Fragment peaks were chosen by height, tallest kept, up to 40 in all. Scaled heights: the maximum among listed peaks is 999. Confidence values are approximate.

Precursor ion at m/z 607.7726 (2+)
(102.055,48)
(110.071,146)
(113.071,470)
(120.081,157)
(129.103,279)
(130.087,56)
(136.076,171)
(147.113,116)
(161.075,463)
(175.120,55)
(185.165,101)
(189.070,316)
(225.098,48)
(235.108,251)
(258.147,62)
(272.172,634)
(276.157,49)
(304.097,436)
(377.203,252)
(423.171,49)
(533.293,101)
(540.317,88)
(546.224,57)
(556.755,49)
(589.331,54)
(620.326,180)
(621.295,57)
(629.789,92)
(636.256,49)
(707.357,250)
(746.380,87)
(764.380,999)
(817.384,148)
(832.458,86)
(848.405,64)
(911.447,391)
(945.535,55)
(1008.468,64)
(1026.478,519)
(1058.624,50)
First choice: GMDFGSSGVTEK
Probability: 0.99
PTMs: none; Chemical formula: C50H79N13O20S; Calculated mass: 1213.5285 Da; Precursor error: +1.8 ppm; Observed mass: 1213.531 Da
Peak annotations: y1 147.113, y2 276.157, y3 377.203, y5 533.293, y6 620.326, y7 707.357, y8 764.380, y9 911.447, y10 1026.478, b2 189.070, b3 304.097, y1-H2O 129.103, y1-NH3 130.087, y2-H2O 258.147, y10-H2O 1008.468, a2 161.075, imm(E) 102.055, imm(F) 120.081
Probable co-eluting peptide: HSYKQEEINEILIDKAKENK (4+, m/z 608.08): b2 225.098, y5 589.331, y7 832.458, y8 945.535, y9 1058.624

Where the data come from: Species in the dataset: Nitratidesulfovibrio vulgaris str. Hildenborough and Methanococcus maripaludis S2. The sample: treatment: monoculture; material: whole cells; medium: CCMA medium, anaerobic, 37 °C; time: stationary phase. The sample was digested using trypsin. Run on Orbitrap Exploris 480, fragmented with HCD.